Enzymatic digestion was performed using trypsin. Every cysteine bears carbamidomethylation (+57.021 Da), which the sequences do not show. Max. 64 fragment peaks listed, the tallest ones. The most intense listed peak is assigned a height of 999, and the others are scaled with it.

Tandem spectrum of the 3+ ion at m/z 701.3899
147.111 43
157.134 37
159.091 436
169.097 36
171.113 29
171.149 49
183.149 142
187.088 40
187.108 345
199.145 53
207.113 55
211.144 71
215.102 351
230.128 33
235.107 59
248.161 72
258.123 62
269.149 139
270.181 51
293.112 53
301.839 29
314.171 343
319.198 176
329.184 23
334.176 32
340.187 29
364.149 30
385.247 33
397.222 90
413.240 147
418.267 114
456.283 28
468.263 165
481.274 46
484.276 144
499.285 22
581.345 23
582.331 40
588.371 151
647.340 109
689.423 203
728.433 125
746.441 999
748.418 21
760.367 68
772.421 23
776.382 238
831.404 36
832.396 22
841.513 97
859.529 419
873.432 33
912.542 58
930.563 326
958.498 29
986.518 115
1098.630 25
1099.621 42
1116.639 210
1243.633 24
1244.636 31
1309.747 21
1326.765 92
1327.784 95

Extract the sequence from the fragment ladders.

From precursor m/z 701.3899 and charge 3+, the neutral mass comes to 2101.148 Da.

y series read C-terminus first; origin at water plus a proton (19.018):
y1 147.111: +128.093 = K
y2 248.161: +101.050 = T
y3 319.198: +71.037 = A
y4 418.267: +99.069 = V
y6 588.371: +170.104 = a gap, perhaps A + V, or G + L/I
y7 689.423: +101.052 = T
y8 746.441: +57.018 = G
y9 859.529: +113.088 = L/I
y10 930.563: +71.034 = A
y11 1116.639: +186.076 = W
y13 1326.765: +210.126 = a gap, perhaps L/I + P
Step from the final y ion to the whole peptide (MH+): 775.39 = a stretch of undetermined residues

Start at 1.007 (a proton) and follow the b series from the N-terminus:
b2 215.102: +214.095 = a gap, perhaps D + V
b3 314.171: +99.069 = V
b4 413.240: +99.069 = V
b5 484.276: +71.036 = A
b6 647.340: +163.064 = Y
b7 776.382: +129.042 = E
b8 873.432: +97.050 = P
b9 986.518: +113.086 = L/I
b11 1243.633: +257.115 = a gap, perhaps A + W, or E + Q

Putting the steps together: [gap 214.095]VVAYEPLWALGT[gap 170.104]VATK. This is not a full sequence. Read L as L or I.

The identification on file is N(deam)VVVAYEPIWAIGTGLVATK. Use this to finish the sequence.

The gap of 214.095 is N(deam)V, calculated 214.095.
The gap of 170.104 is GL, calculated 170.106.
The whole peptide comes to 2101.146 Da, against 2101.148 measured.

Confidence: almost certain
Marked peaks: y(1) at 147.11; imm(W) at 159.09; VA internal at 171.11; VV-CO internal at 171.15; PI-CO internal at 183.15; a(2) at 187.11; VV internal at 199.15; AY-CO internal at 207.11; PI internal at 211.14; b(2) at 215.10; WA-CO internal at 230.13; AY internal at 235.11; y(2) at 248.16; WA internal at 258.12; VVA internal at 270.18; YE internal at 293.11; b(3) at 314.17; y(3) at 319.20; IGTG internal at 329.18; VAY internal at 334.18; EPI internal at 340.19; AYE internal at 364.15; a(4) at 385.25; PIW internal at 397.22; b(4) at 413.24; y(4) at 418.27; a(5) at 456.28; PIWA internal at 468.26; b(5) at 484.28; PIWAI internal at 581.35; y(6) at 588.37; b(6) at 647.34; y(7) at 689.42; y(8)-H2O at 728.43; y(8) at 746.44; b(7) at 776.38; y(9)-H2O at 841.51; y(9) at 859.53; b(8) at 873.43; y(10)-H2O at 912.54; y(10) at 930.56; b(9) at 986.52; y(11)-H2O at 1098.63; y(11)-NH3 at 1099.62; y(11) at 1116.64; b(11) at 1243.63; b(11) isotope at 1244.64; y(13)-NH3 at 1309.75; y(13) at 1326.77